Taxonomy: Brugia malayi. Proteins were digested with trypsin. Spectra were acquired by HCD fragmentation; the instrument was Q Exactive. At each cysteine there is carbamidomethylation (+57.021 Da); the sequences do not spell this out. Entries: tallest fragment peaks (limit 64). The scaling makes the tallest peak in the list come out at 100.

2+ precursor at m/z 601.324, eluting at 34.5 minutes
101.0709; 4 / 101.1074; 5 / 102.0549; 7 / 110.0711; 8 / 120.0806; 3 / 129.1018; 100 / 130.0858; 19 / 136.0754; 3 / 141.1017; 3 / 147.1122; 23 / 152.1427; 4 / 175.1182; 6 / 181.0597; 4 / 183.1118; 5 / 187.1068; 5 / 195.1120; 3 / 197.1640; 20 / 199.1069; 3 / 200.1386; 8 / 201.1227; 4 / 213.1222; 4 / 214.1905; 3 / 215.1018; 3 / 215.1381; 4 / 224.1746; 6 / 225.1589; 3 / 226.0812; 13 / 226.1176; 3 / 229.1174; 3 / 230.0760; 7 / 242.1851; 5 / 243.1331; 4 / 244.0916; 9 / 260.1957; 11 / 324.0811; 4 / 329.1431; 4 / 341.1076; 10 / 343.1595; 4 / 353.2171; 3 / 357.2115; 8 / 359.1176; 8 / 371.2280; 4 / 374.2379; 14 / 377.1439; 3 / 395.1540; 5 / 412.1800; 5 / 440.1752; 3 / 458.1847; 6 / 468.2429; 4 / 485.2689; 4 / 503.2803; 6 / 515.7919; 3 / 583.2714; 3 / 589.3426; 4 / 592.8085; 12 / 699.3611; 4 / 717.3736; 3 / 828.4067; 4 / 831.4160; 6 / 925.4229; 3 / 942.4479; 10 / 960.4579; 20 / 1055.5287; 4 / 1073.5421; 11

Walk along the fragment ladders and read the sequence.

The precursor, m/z 601.324 with charge state 2+, has neutral mass 1200.633 Da.

y ladder as read from the C-terminus, with water plus a proton (19.018) as the base:
y1 147.1122: +128.0944 = K
y2 260.1957: +113.0835 = L/I
y3 374.2379: +114.0422 = N
y4 503.2803: +129.0424 = E
y6 717.3736: +214.0933 = maybe D + V; order not shown
y7 831.4160: +114.0424 = N
y8 960.4579: +129.0419 = E
y9 1073.5421: +113.0842 = L/I
Intact peptide (MH+) less the final y ion: 128.10 = K

b ladder, read from the N-terminal end, beginning with a proton (1.007):
b2 242.1851: +241.1778 = maybe K + L/I; order not shown
b3 371.2280: +129.0429 = E
b4 485.2689: +114.0409 = N
b6 699.3611: +214.0922 = maybe D + V; order not shown
b7 828.4067: +129.0456 = E
b8 942.4479: +114.0412 = N
b9 1055.5287: +113.0808 = L/I
Difference between MH+ less water and the last b ion: 128.10 = K

Partial sequence: KLEN[gap 214.0922]ENLK. L is written for L/I.

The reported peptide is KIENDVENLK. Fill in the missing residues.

DV weighs 214.095, for the gap of 214.0922.
Total: 1200.635 Da calculated, 1200.633 Da from the precursor.

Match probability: 99%
Assignments: 101.1074 [a1] | 102.0549 [imm. E] | 129.1018 [y1-H2O] | 130.0858 [y1-NH3] | 147.1122 [y1] | 214.1905 [a2] | 224.1746 [b2-H2O] | 225.1589 [b2-NH3] | 242.1851 [b2] | 260.1957 [y2] | 329.1431 [internal NDV] | 341.1076 [internal END-H2O] | 343.1595 [internal VEN] | 353.2171 [b3-H2O] | 357.2115 [y3-NH3] | 359.1176 [internal END] | 371.2280 [b3] | 374.2379 [y3] | 458.1847 [internal ENDV] | 468.2429 [b4-NH3] | 485.2689 [b4] | 503.2803 [y4] | 583.2714 [b5-NH3] | 592.8085 [precursor-NH3^2] | 699.3611 [b6] | 717.3736 [y6] | 828.4067 [b7] | 831.4160 [y7] | 925.4229 [b8-NH3] | 942.4479 [b8] | 960.4579 [y8] | 1055.5287 [b9] | 1073.5421 [y9]